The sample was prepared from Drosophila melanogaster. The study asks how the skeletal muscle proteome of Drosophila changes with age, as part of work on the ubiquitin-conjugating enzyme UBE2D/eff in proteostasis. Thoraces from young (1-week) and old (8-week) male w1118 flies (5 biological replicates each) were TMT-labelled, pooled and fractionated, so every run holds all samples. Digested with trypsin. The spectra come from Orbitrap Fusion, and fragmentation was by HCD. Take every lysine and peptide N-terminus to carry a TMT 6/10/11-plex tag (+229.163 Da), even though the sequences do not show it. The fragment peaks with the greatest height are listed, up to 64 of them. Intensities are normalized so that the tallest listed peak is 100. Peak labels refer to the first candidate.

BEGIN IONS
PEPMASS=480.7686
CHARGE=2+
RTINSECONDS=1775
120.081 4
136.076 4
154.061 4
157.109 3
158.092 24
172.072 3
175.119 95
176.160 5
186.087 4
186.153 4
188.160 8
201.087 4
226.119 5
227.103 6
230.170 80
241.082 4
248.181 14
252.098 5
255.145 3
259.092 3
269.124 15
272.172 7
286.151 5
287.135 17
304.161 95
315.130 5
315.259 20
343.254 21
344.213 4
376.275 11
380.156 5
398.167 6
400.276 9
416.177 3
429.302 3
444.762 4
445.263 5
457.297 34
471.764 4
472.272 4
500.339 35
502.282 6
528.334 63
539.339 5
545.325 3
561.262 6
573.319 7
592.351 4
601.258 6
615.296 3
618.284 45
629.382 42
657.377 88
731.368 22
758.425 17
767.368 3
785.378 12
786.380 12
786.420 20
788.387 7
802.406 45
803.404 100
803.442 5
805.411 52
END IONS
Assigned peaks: 175.119: y(1); 304.161: y(2); 657.377: b(5); 230.170: tag ion; 528.334: b(4); 618.284: y(6); 629.382: a(5); 500.339: a(4); 457.297: b(3); 158.092: y(1)-NH3; 343.254: b(1); 786.420: b(6); 315.259: a(1); 287.135: y(2)-NH3; 758.425: a(6); 400.276: b(2); 601.258: y(6)-NH3; 561.262: y(5); 315.130: int. GGAE; 286.151: y(2)-H2O; 186.087: int. GGA; 201.087: int. AE; 471.764: prec-H2O++; 241.082: int. EE-H2O; 416.177: y(3)-NH3; 429.302: a(3); 259.092: int. EE; 157.109: y(1)-H2O
Possible identities:
- LGGAEER	confident, 99%
Formula: C37[13C]4H70N11[15N]O14
Theoretical neutral mass: 959.5239 Da
Bonds covered: 6 of 6
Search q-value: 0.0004
Precursor neutral mass: 959.523 Da
Order not fixed by the main ion series: none